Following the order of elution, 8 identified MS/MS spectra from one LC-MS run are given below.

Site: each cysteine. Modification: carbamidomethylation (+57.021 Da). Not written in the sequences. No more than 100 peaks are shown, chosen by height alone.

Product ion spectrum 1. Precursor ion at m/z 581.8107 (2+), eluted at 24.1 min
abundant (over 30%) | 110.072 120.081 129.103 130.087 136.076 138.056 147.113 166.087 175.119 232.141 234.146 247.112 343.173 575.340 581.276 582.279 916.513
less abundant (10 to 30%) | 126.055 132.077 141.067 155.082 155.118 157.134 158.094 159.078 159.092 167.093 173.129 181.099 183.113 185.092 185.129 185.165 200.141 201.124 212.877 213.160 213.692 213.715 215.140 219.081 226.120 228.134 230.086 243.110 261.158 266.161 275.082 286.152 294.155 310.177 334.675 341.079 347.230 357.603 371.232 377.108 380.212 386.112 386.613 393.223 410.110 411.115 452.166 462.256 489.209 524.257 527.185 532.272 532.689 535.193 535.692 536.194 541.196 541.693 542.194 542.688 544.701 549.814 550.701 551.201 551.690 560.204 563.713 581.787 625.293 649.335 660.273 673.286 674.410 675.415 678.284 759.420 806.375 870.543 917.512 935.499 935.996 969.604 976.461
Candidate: VM(ox)NQVLDISK
Confidence in the match: near certain, 99%
Molecular formula: C49H87N13O17S | Error: +0.4 ppm | Intensity explained: 25% | Backbone bonds with an ion: 8 of 9 | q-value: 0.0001
Peak identities: 147.113 y1+; 234.146 y2+; 347.230 y3+; 462.256 y4+; 575.340 y5+; 674.410 y6+; 916.513 y8+; 532.272 y9++; 247.112 b2+; 489.209 b4+; 129.103 y1-H2O+; 130.087 y1-NH3+; 393.223 y7-NH3++; 183.113 b2-CH4SO+; 549.814 precursor-CH4SO++; 675.415 y6+ M+1; 917.512 y8+ M+1

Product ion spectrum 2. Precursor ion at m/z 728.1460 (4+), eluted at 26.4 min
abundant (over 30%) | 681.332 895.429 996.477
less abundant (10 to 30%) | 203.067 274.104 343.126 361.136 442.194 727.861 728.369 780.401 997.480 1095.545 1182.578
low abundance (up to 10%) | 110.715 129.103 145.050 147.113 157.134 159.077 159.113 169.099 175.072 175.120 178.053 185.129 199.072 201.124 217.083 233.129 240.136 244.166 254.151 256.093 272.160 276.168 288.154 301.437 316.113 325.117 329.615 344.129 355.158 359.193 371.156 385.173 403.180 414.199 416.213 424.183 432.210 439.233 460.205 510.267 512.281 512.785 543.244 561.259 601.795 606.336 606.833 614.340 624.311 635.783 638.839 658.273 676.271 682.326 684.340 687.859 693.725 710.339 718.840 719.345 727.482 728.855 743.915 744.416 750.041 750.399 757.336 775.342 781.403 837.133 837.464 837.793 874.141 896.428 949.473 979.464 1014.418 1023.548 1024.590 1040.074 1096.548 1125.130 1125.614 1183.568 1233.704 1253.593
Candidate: LASEPYGITTAHHLGKPLPPNNQTKPK
Confidence in the match: very likely, 90%
Molecular formula: C131H209N37O38 | Error: -0.4 ppm | Intensity explained: 10% | Backbone bonds with an ion: 10 of 26 | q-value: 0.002
Peak identities: 147.113 y1+; 244.166 y2+; 201.124 y5+++; 1023.548 y9+; 512.281 y9++; 1233.704 y11+; 1040.074 y19++; 693.725 y19+++; 1125.130 y21++; 837.133 y23+++; 185.129 b2+; 272.160 b3+; 129.103 y1-H2O+; 254.151 b3-H2O+; 157.134 a2+; 512.785 y9++ M+1; 837.464 y23+++ M+1; 837.793 y23+++ M+2

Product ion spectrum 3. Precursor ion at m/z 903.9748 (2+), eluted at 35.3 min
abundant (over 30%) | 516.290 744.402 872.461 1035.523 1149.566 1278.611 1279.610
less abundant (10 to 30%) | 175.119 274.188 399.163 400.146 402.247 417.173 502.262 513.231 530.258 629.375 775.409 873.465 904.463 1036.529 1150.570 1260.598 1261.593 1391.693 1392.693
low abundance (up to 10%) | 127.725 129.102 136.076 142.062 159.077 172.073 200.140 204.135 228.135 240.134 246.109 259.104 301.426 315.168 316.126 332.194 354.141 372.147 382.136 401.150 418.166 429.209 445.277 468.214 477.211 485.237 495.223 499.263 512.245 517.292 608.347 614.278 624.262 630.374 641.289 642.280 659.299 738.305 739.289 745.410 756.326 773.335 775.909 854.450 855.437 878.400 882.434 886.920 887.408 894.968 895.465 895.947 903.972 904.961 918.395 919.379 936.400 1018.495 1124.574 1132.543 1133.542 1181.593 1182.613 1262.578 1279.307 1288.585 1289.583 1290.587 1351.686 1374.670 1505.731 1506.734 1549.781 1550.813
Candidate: EKPTGLGPQQYYLQGK
Confidence in the match: very likely, 90%
Molecular formula: C82H127N21O25 | Error: +2.1 ppm | Intensity explained: 11% | Backbone bonds with an ion: 8 of 15 | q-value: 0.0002
Peak identities: 204.135 y2+; 332.194 y3+; 445.277 y4+; 608.347 y5+; 1124.574 y9+; 1181.593 y10+; 1351.686 y12+; 1549.781 y14+; 775.409 y14++; 129.102 y1-H2O+; 315.168 y3-NH3+; 882.434 y7-NH3+; 240.134 b2-H2O+; 894.968 precursor-H2O++; 895.465 precursor-NH3++; 903.972 precursor++; 136.076 immonium Y; 775.909 y14++ M+1

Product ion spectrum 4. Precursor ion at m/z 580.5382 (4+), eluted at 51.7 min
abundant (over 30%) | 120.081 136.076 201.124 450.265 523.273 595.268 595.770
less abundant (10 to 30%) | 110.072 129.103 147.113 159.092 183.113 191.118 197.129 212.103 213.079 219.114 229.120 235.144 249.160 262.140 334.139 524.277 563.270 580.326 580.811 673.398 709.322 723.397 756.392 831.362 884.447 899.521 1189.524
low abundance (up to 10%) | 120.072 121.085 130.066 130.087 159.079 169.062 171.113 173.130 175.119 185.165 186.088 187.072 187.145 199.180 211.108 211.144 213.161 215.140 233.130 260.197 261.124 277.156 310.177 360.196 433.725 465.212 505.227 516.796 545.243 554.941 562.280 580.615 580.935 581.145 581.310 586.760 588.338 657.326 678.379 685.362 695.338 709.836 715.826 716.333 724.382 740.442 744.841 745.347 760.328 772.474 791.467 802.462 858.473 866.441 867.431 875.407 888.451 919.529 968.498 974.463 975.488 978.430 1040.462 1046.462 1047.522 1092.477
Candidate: EVEWICGHQVLSSASLPNHR
Confidence in the match: very likely, 90%
Molecular formula: C100H155N31O31S | Error: +0.5 ppm | Intensity explained: 16% | Backbone bonds with an ion: 7 of 19 | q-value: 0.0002
Peak identities: 175.119 y1+; 523.273 y4+; 262.140 y4++; 723.397 y6+; 968.498 y9+; 554.941 y15+++; 888.451 y16++; 229.120 b2+; 657.326 b5+; 211.108 b2-H2O+; 201.124 a2+; 110.072 immonium H; 159.092 immonium W; 524.277 y4+ M+1

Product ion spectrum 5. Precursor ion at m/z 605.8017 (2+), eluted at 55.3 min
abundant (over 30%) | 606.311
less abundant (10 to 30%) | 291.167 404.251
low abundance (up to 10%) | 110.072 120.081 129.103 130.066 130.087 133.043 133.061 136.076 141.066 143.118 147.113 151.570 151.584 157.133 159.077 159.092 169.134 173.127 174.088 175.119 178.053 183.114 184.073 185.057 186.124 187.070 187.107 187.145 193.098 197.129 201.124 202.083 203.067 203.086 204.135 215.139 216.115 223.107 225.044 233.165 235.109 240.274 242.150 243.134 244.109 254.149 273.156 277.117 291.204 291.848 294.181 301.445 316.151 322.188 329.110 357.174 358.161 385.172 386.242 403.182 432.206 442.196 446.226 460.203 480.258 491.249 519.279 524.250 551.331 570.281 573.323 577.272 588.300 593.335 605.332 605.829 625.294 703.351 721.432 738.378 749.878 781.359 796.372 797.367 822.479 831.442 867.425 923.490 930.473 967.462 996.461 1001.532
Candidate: TLEEITSDFR
Confidence in the match: very likely, 90%
Molecular formula: C52H83N13O20 | Error: +0.9 ppm | Intensity explained: 7% | Backbone bonds with an ion: 7 of 9 | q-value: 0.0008
Peak identities: 175.119 y1+; 322.188 y2+; 524.250 y4+; 625.294 y5+; 738.378 y6+; 867.425 y7+; 996.461 y8+; 215.139 b2+; 197.129 b2-H2O+; 187.145 a2+; 120.081 immonium F

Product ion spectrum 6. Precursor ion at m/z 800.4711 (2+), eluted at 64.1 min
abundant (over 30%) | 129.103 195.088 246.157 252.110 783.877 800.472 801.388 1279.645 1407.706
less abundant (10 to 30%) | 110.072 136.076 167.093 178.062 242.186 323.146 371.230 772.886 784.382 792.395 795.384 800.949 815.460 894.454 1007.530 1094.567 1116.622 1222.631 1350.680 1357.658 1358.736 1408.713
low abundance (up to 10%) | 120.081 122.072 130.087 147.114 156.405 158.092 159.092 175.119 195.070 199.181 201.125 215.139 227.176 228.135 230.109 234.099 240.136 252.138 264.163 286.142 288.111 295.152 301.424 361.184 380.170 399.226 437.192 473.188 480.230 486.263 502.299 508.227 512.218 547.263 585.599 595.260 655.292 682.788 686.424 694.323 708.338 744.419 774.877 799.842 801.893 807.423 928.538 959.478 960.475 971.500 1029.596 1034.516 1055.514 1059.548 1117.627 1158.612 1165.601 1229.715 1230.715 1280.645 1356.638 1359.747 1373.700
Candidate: IKELSTLEALQNLK
Confidence in the match: very likely, 90%
Molecular formula: C71H126N18O23 | Error: +2.1 ppm | Intensity explained: 20% | Backbone bonds with an ion: 9 of 13 | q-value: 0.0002
Peak identities: 147.114 y1+; 502.299 y4+; 686.424 y6+; 815.460 y7+; 928.538 y8+; 1029.596 y9+; 1116.622 y10+; 1229.715 y11+; 1358.736 y12+; 242.186 b2+; 371.230 b3+; 129.103 y1-H2O+; 130.087 y1-NH3+; 399.226 y7-H2O++; 800.472 precursor++; 1117.627 y10+ M+1; 1230.715 y11+ M+1; 1359.747 y12+ M+1
Further peaks fit a co-eluting peptide: GHGAGGASIVTFWDAR (2+), giving 175.119 y1+; 195.088 b2+; 246.157 y2+; 252.110 b3+; 323.146 b4+; 361.184 y3+; 380.170 b5+; 437.192 b6+; 508.227 b7+; 547.263 y4+; 595.260 b8+; 708.338 b9+; 795.384 y6+; 894.454 y7+; 1007.530 y8+; 1094.567 y9+; 1165.601 y10+; 1279.645 y12+; 1350.680 y13+; 1356.638 b14+; 1407.706 y14+

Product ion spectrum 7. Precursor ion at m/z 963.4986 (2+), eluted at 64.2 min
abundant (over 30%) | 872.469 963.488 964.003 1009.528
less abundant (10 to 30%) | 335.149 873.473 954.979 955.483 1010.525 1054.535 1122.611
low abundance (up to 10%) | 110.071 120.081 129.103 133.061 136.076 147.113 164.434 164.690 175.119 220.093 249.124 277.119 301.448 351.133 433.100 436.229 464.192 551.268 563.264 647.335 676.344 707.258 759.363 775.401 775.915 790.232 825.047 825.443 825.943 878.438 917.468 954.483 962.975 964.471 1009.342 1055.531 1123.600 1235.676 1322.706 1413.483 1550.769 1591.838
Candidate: FEVNNSLLHPVIVECR
Confidence in the match: near certain, 99%
Molecular formula: C85H136N24O25S | Error: -0.1 ppm | Intensity explained: 51% | Backbone bonds with an ion: 13 of 15 | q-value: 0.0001
Peak identities: 175.119 y1+; 335.149 y2+; 464.192 y3+; 563.264 y4+; 676.344 y5+; 775.401 y6+; 872.469 y7+; 1009.528 y8+; 1122.611 y9+; 1235.676 y10+; 1322.706 y11+; 775.915 y13++; 825.443 y14++; 277.119 b2+; 917.468 b8+; 1054.535 b9+; 1591.838 b14+; 249.124 a2+; 954.483 precursor-H2O++; 954.979 precursor-NH3++; 110.071 immonium H; 120.081 immonium F; 825.943 y14++ M+1; 873.473 y7+ M+1; 955.483 precursor-NH3++ M+1; 1010.525 y8+ M+1; 1055.531 b9+ M+1

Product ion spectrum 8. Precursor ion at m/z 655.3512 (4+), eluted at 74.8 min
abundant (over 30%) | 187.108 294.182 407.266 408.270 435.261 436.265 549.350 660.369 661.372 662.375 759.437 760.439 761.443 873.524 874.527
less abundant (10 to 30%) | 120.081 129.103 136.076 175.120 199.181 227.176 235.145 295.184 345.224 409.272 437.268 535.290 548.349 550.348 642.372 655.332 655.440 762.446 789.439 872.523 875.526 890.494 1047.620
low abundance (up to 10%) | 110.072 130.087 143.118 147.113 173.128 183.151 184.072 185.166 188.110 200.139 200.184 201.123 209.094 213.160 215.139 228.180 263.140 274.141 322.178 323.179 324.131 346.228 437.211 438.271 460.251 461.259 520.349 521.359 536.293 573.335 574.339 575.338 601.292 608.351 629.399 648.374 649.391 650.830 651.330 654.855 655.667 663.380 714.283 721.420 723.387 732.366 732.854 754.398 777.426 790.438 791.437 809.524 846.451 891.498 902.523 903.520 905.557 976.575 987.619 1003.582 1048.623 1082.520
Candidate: GRFPLAFIPDVNCQILELPYAGK
Confidence in the match: very likely, 90%
Molecular formula: C122H188N30O32S | Error: +1.2 ppm | Intensity explained: 27% | Backbone bonds with an ion: 8 of 22 | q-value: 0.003
Peak identities: 147.113 y1+; 535.290 y5+; 648.374 y6+; 890.494 y8+; 1003.582 y9+; 642.372 b6+; 789.439 b7+; 902.523 b8+; 129.103 y1-H2O+; 130.087 y1-NH3+; 187.108 y2-NH3+; 761.443 a7+; 874.527 a8+; 120.081 immonium F; 136.076 immonium Y; 188.110 y2-NH3+ M+1; 536.293 y5+ M+1; 762.446 a7+ M+1; 790.438 b7+ M+1; 791.437 b7+ M+2; 875.526 a8+ M+1; 891.498 y8+ M+1; 903.520 b8+ M+1

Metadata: The sample is from Danio rerio. Sample details: material: gastrointestinal tract. Enzyme: trypsin. The fragmentation method was HCD, and the measurements were made on Q Exactive HF.